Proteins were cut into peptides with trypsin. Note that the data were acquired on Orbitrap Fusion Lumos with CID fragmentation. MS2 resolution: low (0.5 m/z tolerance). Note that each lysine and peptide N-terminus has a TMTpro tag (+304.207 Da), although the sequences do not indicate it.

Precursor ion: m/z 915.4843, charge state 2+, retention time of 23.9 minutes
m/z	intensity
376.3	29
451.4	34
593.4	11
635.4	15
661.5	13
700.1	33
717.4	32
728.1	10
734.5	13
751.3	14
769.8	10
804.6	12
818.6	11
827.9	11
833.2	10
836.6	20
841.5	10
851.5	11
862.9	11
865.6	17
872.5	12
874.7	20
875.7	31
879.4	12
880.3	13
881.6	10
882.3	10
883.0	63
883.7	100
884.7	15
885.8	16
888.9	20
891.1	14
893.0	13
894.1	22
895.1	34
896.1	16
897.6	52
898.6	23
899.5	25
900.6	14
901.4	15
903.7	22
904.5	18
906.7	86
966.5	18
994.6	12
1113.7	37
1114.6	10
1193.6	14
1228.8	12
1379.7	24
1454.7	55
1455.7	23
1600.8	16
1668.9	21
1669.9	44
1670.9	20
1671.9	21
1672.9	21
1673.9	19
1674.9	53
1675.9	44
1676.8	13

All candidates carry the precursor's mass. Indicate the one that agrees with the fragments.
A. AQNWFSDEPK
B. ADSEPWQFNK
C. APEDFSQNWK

The answer is C.

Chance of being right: 99%
Peak labels:
  376.3 b1
  451.4 y1
  717.4 b4
  728.1 y9++
  734.5 y3-NH3
  879.4 y4
  906.7 parent-H2O++
  966.5 y5
  1113.7 y6
  1114.6 y6 isotope
  1193.6 b8
  1228.8 y7
  1379.7 b9
  1454.7 y9
  1455.7 y9 isotope